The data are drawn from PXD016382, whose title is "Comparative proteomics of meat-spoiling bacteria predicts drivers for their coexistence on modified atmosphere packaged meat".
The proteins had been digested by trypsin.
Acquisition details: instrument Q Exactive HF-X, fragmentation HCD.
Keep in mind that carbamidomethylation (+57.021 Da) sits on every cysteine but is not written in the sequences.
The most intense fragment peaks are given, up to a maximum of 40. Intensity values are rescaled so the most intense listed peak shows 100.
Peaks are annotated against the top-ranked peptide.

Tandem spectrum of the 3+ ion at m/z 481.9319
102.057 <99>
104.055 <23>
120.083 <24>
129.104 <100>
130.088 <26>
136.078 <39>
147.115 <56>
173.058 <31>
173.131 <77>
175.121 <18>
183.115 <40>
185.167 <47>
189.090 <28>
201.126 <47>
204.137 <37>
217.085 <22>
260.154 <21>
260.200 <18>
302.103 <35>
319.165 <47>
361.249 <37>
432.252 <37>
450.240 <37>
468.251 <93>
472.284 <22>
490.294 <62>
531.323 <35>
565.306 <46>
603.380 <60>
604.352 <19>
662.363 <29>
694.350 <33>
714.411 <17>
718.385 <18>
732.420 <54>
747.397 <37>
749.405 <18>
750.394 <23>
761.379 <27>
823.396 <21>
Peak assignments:
102.06  a1
129.10  y1-H2O
130.09  y1-NH3
147.12  y1
201.13  a2
260.20  y2
361.25  y3
468.25  b4-H2O
472.28  y4-H2O
490.29  y4
565.31  b5-H2O
603.38  y5
694.35  b6-H2O
714.41  y6-H2O
732.42  y6
823.40  b7-H2O
Leading candidate: EVKEPEEIETIK (confident)
Modifications: none | Elemental formula: C63H106N14O24 | Monoisotopic mass: 1442.7504 Da | Bonds covered: 6 of 11 | From protein: Xaa-Pro peptidase family protein (RAK27_06660, A0AAW9JXH0) | Position in protein: 128-139 | Protein's organism: Carnobacterium maltaromaticum